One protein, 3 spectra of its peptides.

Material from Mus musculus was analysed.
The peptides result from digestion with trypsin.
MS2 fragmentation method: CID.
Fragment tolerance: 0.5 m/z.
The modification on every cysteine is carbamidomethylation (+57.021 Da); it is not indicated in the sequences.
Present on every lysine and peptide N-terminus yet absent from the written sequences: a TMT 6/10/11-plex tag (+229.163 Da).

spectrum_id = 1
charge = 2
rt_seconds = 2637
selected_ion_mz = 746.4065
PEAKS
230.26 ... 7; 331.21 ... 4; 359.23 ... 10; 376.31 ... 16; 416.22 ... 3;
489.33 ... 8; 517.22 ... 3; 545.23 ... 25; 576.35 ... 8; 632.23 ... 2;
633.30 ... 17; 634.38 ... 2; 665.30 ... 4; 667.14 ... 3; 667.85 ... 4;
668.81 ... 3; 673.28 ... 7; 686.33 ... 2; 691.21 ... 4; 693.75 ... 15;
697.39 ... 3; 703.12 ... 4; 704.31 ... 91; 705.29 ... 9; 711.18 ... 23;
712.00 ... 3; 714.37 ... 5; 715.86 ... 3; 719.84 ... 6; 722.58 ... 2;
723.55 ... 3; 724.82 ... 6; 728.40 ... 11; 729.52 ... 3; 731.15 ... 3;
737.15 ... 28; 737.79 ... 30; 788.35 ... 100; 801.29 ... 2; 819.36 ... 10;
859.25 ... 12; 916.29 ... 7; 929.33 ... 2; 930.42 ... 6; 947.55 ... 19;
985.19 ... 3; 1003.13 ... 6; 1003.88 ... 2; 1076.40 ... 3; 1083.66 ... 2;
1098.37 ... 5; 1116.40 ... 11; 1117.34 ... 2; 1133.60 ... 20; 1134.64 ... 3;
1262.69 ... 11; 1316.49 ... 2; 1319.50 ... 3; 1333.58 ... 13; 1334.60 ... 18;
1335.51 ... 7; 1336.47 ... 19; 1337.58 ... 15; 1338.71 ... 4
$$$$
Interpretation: EGEQDAGSLK
Probability: 0.99
Close rivals: none in contention
Peaks accounted for: 376.31 y1 +K | 489.33 y2 +L | 576.35 y3 +S | 633.30 y4 +G | 704.31 y5 +A | 819.36 y6 +D | 947.55 y7 +Q | 1076.40 y8 +E | 1133.60 y9 +G | 359.23 b1 +E | 416.22 b2 +G | 545.23 b3 +E | 673.28 b4 +Q | 788.35 b5 +D | 859.25 b6 +A | 916.29 b7 +G | 1116.40 b9 +SL | 686.33 y5-H2O | 801.29 y6-H2O | 930.42 y7-NH3 | 1098.37 b9-H2O | 331.21 a1 | 517.22 a3 | 737.15 p-H2O++ | 634.38 y4 isotope | 705.29 y5 isotope | 1117.34 b9 isotope | 1134.64 y9 isotope

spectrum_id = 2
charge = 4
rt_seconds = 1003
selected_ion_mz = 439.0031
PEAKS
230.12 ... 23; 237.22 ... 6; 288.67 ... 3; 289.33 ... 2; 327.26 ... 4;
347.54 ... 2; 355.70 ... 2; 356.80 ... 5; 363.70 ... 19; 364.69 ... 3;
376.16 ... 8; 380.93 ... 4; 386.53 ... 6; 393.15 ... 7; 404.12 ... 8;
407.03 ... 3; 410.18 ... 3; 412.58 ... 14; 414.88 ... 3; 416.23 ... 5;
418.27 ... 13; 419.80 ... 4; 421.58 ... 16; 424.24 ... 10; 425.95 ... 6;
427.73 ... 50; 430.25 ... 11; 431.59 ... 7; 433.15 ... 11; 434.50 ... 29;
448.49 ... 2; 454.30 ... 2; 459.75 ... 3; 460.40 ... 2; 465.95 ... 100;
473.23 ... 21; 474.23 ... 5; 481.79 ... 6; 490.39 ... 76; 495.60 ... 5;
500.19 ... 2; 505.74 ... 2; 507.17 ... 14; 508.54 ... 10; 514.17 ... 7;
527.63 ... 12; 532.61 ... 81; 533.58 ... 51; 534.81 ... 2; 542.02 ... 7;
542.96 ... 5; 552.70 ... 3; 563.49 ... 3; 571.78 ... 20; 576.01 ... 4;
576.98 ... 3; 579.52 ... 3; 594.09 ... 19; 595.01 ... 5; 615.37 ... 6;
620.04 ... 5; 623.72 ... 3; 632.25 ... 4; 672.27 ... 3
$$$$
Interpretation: YNSYNRPRPK
Probability: 0.95
Close rivals: none in contention
Peaks accounted for: 376.16 y1 +K | 473.23 y2 +P | 363.70 y4++ +PR | 393.15 b1 +Y | 507.17 b2 +N | 594.09 b3 +S | 434.50 p-H2O++++ | 474.23 y2 isotope | 595.01 b3 isotope

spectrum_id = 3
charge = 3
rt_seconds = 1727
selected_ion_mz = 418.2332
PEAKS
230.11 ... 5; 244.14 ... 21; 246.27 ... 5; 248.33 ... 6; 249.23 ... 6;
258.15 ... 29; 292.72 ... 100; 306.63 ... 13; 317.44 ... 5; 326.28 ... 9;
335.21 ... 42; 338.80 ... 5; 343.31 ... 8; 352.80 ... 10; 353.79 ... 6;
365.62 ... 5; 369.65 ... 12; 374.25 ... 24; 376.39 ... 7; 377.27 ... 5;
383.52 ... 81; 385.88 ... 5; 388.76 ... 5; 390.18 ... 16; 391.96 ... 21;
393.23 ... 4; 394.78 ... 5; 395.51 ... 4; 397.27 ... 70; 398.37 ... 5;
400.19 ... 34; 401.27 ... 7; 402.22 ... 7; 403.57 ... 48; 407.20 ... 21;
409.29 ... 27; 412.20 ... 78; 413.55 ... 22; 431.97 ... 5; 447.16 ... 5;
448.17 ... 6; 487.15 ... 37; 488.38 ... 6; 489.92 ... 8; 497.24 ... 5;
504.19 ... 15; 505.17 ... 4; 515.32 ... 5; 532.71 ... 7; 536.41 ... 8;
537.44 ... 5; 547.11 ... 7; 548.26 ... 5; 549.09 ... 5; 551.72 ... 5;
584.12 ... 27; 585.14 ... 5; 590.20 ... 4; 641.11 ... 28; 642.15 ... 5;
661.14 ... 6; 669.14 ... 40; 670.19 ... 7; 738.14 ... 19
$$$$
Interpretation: STPPGPPNTR
Probability: 0.99
Close rivals: none in contention
Peaks accounted for: 244.14 y4++ | 584.12 y5 +P | 292.72 y5++ | 641.11 y6 +G | 738.14 y7 +P | 369.65 y7++ | 669.14 b5 | 335.21 b5++ | 383.52 b6++ +P | 326.28 b5-H2O++ | 258.15 b3++ or y2-H2O | 390.18 y3 or a2 | 487.15 y4 or a3 | 412.20 p-H2O+++ | 585.14 y5 isotope | 642.15 y6 isotope | 670.19 b5 isotope

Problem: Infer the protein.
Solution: Zinc finger CCCH domain-containing protein 4 (Zc3h4, Q6ZPZ3).

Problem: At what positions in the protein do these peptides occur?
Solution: STPPGPPNTR (1021-1030), YNSYNRPRPK (1216-1225), EGEQDAGSLK (1280-1289).

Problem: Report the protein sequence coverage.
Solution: Covered: 30 of 1304 residues = 2%.